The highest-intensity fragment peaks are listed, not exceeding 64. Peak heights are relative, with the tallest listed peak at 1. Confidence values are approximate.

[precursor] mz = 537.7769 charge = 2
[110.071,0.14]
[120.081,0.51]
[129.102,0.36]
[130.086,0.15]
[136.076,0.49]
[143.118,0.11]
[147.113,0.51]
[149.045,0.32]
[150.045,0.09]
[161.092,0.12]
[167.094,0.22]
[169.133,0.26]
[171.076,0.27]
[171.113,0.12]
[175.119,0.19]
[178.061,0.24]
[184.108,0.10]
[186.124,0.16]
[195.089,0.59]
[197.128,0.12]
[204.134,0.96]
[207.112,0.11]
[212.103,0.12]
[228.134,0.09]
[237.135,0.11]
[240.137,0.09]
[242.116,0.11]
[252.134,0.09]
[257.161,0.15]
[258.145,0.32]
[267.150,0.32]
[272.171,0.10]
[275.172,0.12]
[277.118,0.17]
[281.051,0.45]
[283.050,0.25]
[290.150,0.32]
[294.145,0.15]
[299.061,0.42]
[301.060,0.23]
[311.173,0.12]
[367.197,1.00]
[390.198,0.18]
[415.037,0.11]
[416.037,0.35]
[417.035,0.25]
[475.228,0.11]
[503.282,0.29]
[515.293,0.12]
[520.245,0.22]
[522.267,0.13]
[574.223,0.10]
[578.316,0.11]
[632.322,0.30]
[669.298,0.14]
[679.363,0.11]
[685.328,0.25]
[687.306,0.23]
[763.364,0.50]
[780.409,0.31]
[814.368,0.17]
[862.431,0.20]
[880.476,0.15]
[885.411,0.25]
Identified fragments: 147.113 -> y_1, 275.172 -> y_2, 880.476 -> y_7, 195.089 -> b_2, 574.223 -> b_5, 687.306 -> b_6, 129.102 -> y_1-H2O, 130.086 -> y_1-NH3, 257.161 -> y_2-H2O, 258.145 -> y_2-NH3, 669.298 -> b_6-H2O, 167.094 -> a_2, 110.071 -> imm. H, 136.076 -> imm. Y
Proposed peptides:
* GHYDTLIQK (0.90)
Calculated monoisotopic mass: 1073.5506 Da
Share of listed intensity explained: 24%
Cleavages seen: 5 of 8
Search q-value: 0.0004
From protein: Protein S100-A9 (S100A9, P28783)
Taxon: Bos taurus
Neutral mass: 1073.539 Da
Residues the ladder does not order: G1-H2, Y3-T5

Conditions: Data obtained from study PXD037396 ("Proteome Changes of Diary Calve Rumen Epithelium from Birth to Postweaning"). Material from Bos taurus was analysed. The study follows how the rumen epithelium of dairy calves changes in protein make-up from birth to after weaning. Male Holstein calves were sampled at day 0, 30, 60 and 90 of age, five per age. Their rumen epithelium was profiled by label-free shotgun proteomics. Sample conditions: strain: Holstein; material: rumen epithelium. Protease for the digest: trypsin. Mass spectrometer Q Exactive HF, fragmentation HCD.